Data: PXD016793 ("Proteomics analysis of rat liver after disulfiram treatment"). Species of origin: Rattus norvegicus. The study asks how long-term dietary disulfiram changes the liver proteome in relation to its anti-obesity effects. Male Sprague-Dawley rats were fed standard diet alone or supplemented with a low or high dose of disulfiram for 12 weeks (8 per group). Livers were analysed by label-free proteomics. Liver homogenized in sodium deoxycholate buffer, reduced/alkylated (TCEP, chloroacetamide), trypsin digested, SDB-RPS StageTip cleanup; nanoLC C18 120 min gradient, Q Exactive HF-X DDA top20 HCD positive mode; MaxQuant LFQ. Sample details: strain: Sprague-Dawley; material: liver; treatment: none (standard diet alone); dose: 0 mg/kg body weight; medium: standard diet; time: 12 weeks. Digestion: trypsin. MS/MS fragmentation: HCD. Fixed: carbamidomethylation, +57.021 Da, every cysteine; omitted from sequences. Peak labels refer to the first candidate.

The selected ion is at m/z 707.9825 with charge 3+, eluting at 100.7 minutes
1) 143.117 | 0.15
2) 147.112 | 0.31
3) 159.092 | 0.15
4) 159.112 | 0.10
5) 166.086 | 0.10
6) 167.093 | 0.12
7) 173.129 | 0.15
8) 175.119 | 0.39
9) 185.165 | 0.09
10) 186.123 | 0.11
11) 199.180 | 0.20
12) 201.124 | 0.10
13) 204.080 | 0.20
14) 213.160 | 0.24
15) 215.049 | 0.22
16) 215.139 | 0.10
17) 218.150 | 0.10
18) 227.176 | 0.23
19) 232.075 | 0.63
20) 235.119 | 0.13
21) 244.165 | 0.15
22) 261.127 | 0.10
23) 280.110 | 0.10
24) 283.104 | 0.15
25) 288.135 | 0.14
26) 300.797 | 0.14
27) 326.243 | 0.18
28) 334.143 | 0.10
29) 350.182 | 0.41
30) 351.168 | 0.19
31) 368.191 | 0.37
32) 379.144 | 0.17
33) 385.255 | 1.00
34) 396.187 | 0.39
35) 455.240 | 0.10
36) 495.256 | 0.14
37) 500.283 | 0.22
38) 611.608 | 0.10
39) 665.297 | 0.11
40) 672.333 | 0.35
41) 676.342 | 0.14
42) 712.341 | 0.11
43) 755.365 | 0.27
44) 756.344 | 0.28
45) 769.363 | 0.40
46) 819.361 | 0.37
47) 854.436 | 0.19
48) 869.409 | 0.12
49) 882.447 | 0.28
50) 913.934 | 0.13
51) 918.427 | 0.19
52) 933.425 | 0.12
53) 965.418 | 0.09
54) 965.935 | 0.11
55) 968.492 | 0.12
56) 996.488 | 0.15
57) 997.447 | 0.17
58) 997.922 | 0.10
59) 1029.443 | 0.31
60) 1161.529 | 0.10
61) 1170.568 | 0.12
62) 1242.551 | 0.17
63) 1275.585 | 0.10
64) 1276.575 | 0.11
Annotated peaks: {"159.092": "W immonium", "175.119": "y1", "204.080": "a2", "232.075": "b2", "379.144": "b3", "385.255": "y3", "500.283": "y4", "672.333": "y6", "755.365": "y7-CH4SO", "819.361": "y7", "854.436": "y8-CH4SO", "918.427": "y8", "965.418": "b17-H2O 2+", "1161.529": "y10", "1275.585": "y11"}
Putative IDs: {"ACFLM[+15.9949]AHNGWVM[+15.9949]GDDPLR": "near certain"}
Molecular formula: C91H136N26O27S3
Mass error: +1.2 ppm
Bonds covered: 10 of 17
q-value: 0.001
From protein: Glycogen debranching enzyme (Agl, A6HVA9)
Taxon: Rattus norvegicus
Precursor neutral mass: 2120.926 Da
Order not fixed by the main ion series: A1-C2, L4-H7, G9-W10, G13-D14, P16-L17